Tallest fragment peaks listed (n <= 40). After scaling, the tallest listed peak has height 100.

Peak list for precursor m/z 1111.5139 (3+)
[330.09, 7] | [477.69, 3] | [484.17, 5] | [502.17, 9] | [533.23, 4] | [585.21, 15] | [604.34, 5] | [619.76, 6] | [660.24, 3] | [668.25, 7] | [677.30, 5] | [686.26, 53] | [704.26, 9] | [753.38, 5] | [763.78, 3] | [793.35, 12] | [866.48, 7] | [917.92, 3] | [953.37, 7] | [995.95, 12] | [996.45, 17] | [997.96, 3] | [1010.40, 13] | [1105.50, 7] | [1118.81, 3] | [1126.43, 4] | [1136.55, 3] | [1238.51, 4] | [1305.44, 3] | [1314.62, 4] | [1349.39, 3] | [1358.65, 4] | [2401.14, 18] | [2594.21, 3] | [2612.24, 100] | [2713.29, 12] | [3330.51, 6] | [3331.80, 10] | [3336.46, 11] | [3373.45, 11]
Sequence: C[Carbamidomethyl]WATTTPNPLSLPQWDLLIDGC[Carbamidomethyl]PYQDDR
Confidence: very likely, 90%
Not ruled out: -
PTMs: carbamidomethylation on C1 and carbamidomethylation on C22; Theoretical neutral mass: 3331.5278 Da; Order not shown by the fragments: C1-T5, P7-N8, P9-L12, P13-L18, I19-D20, P23-Y24, Q25-R28
Fragment annotation: y4 (533.23); y10++ (619.76); y6 (793.35); y7 (953.37); y16++ (995.95); y16++ isotope (996.45); y8 (1010.40); p-H2O+++ (1105.50); y10 (1238.51); y20 (2401.14); y22-H2O (2594.21); y22 (2612.24); y23 (2713.29)

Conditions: The proteins were cleaved with trypsin. Instrument = timsTOF Pro.